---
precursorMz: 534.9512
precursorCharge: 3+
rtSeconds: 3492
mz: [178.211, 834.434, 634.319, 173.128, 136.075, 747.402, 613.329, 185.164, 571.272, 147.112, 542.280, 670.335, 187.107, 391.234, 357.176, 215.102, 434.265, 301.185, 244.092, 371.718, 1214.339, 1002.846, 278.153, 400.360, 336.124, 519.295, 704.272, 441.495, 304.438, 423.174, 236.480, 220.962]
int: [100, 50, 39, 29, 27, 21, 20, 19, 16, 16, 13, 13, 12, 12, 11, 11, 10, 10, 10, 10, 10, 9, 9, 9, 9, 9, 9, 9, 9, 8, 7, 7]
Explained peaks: 147.112: y1+ +K, 278.153: y2+ +M, 391.234: y3+ +L, 519.295: y4+ +Q, 634.319: y5+ +D, 747.402: y6+ +L, 834.434: y7+ +S, 542.280: b5+, 670.335: b7+ +AG, 185.164: a2+, 244.092: DAG internal, 357.176: LDQ internal
ID: LVDVDAGVSLDQLMK
Confidence in the match: 0.99
Not ruled out: nothing close
Modified residues: none; Formula: C69H119N17O24S; Theoretical neutral mass: 1601.8335 Da; Explained intensity: 40%; Bonds covered: 9 of 14; Order not fixed by the main ion series: L1-D5, A6-G7

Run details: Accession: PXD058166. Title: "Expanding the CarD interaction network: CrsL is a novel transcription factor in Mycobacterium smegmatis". Sample species: Mycolicibacterium smegmatis. Experimental condition: material: cells; genotype: ApeB-FLAG; treatment: anhydrotetracycline induction; dose: 10 ng/mL anhydrotetracycline; time: stationary phase (24 h); medium: Middlebrook 7H9 with 0.2% glycerol and 0.05% Tween 80; extract: anti-FLAG immunoprecipitation eluate. Proteolysis: trypsin. Instrument used: Orbitrap Fusion Lumos. Fragmentation used: HCD.